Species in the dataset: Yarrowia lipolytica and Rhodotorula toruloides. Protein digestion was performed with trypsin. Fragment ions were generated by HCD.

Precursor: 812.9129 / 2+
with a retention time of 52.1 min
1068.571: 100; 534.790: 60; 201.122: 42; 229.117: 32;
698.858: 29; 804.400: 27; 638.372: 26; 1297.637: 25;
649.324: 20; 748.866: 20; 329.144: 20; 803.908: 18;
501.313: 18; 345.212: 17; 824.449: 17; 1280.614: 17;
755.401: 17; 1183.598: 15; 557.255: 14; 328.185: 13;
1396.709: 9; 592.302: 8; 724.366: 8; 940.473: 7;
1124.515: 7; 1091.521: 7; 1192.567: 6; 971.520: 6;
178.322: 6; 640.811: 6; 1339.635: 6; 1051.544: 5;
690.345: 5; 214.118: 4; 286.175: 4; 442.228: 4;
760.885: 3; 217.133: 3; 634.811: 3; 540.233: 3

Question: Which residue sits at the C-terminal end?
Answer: That is lysine (K).

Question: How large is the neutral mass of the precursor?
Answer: 1623.811 Da, which is the difference m/z − 1.00728 multiplied by 2.

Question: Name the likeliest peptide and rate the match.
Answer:
#1 DIVNDPFWHRPTK (0.99)

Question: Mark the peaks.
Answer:
a2: 201.122
int. VN: 214.118
b2: 229.117
b3: 328.185
int. VND: 329.144
y3: 345.212
b4: 442.228
y4: 501.313
y8++: 534.790
b5-NH3: 540.233
b5: 557.255
y9++: 592.302
y5: 638.372
b10++: 640.811
y10++: 649.324
y11-NH3++: 690.345
y11++: 698.858
int. PFWHR: 724.366
y12++: 755.401
parent-H2O++: 803.908
parent-NH3++: 804.400
y6: 824.449
y7: 971.520
y8-NH3: 1051.544
y8: 1068.571
b9: 1124.515
y9: 1183.598
b10: 1280.614
y10: 1297.637
y11: 1396.709

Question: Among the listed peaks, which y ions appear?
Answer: y3, y4, y5, y6, y7, y8, y9, y10, y11 and y12.

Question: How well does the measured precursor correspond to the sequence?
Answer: Expected m/z 812.9152; deviation -2.8 ppm.